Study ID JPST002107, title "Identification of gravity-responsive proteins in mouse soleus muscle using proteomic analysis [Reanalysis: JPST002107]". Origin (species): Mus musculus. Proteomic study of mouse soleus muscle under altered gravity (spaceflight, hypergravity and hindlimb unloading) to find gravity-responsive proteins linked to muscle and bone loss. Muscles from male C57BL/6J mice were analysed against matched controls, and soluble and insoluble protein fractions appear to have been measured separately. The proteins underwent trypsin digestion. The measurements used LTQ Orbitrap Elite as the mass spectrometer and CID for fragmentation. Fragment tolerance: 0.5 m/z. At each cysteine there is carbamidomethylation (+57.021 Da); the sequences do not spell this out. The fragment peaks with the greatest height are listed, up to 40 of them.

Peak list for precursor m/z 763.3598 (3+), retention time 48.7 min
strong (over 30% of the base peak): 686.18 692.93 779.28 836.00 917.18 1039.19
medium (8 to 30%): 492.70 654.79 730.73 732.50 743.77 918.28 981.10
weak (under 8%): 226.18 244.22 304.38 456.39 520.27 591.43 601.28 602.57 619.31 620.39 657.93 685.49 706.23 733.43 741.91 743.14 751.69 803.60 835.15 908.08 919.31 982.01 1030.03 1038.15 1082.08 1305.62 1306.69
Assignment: VIDKYLADGGSADTCDEFRR
Posterior probability: 0.90
Not ruled out: none in contention
Calculated mass: 2287.0539 Da
Precursor mass error: +1.6 ppm
Matched intensity: 64%
Source protein: Ankyrin repeat domain-containing protein 2 (Ankrd2, Q9WV06)
Residues: 132-151
Organism: Mus musculus
Observed mass: 2287.058 Da
Order taken from the database: G9-D13, T14-D16, E17-R20
Marked peaks:
- y4++, 304.38
- y7++ +TCD, 492.70
- y12++, 686.18
- y13++ +D, 743.77
- y14++ +A, 779.28
- y16++ +YL, 917.18
- y17++ +K, 981.10
- y17+++, 654.79
- y18+++ +D, 692.93
- y19+++ +I, 730.73
- b4, 456.39
- b5 +Y, 619.31
- b6 +L, 732.50
- b7 +A, 803.60
- b13, 1305.62
- y16-H2O++, 908.08
- b5-H2O, 601.28
- a5, 591.43
- b6 isotope, 733.43
- b13 isotope, 1306.69